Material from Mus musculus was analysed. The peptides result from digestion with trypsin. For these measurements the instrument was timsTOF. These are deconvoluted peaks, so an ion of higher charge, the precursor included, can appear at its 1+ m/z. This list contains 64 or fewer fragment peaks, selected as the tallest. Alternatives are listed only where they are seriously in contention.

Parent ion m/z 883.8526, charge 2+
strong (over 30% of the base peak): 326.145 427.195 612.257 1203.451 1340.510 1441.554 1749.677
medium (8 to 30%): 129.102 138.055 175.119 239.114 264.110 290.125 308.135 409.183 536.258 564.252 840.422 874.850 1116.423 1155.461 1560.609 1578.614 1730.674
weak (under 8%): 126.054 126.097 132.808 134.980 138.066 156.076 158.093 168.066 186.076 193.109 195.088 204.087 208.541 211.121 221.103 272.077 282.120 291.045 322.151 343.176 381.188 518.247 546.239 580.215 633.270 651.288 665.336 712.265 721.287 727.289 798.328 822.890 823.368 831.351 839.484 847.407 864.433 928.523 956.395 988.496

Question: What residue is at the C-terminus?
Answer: Arginine, i.e. R.

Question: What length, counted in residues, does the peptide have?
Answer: The peptide has 15 residues.

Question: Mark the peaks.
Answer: 158.093 = y1-17, 175.119 = y1, 211.121 = internal TH-28, 221.103 = internal TH-18, 239.114 = internal TH, 308.135 = b3-18, 326.145 = b3, 409.183 = b4-18, 427.195 = b4, 536.258 = a5, 546.239 = b5-18, 564.252 = b5, 612.257 = y4, 633.270 = b6-18, 651.288 = b6, 712.265 = y12-18^2, 721.287 = y12^2, 727.289 = y5, 798.328 = y6, 874.850 = p-18^2, 956.395 = y8, 1116.423 = y9, 1155.461 = b11, 1203.451 = y10, 1340.510 = y11, 1441.554 = y12, 1560.609 = y13-18, 1578.614 = y13

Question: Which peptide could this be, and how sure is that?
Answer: STHTHSC[Carbamidomethyl]SAADC[Carbamidomethyl]YNR
P(correct): 99%

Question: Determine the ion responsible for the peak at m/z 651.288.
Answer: The peak at m/z 651.288 is the ion b6, which here means the first 6 residues (STHTHS), charge 1+.

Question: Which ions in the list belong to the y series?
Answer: y1, y4, y5, y6, y8, y9, y10, y11, y12 and y13.

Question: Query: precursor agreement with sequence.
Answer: The error is +0.6 ppm relative to the theoretical m/z of 883.8521.